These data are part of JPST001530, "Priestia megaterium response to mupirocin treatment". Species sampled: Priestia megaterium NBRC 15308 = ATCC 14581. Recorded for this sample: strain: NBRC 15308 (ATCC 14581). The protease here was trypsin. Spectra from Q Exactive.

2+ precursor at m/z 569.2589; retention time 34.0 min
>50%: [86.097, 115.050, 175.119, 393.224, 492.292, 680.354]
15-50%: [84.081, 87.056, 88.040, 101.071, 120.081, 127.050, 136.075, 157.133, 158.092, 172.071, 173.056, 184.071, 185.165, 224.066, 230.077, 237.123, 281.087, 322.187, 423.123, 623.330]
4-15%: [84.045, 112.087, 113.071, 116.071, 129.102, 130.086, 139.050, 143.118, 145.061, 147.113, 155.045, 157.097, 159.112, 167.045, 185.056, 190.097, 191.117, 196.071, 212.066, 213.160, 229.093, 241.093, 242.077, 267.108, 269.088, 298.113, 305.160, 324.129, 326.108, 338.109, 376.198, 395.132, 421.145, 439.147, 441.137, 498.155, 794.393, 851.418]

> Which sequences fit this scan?
GGDGGNGMVAFR [99%]

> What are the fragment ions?
87.056: a2 | 88.040: immonium D | 112.087: immonium R-NH3 | 115.050: b2 | 120.081: immonium F | 145.061: int. GD-CO | 158.092: y1-NH3 | 172.071: int. GN | 173.056: int. GD | 175.119: y1 | 212.066: b3-H2O | 229.093: int. GGN | 230.077: b3 | 269.088: b4-H2O | 305.160: y2-NH3 | 322.187: y2 | 326.108: b5-H2O | 376.198: y3-NH3 | 393.224: y3 | 441.137: b6-NH3 | 492.292: y4 | 498.155: b7-NH3 | 623.330: y5 | 680.354: y6 | 794.393: y7 | 851.418: y8

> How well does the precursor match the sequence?
The m/z should be 569.2589 in theory, so the error is 0.0 ppm.

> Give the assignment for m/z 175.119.
The peak at m/z 175.119 comes from y1, that is, the last residue (R), charge 1+.

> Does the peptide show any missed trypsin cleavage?
Zero missed sites.

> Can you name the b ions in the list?
b2 and b3.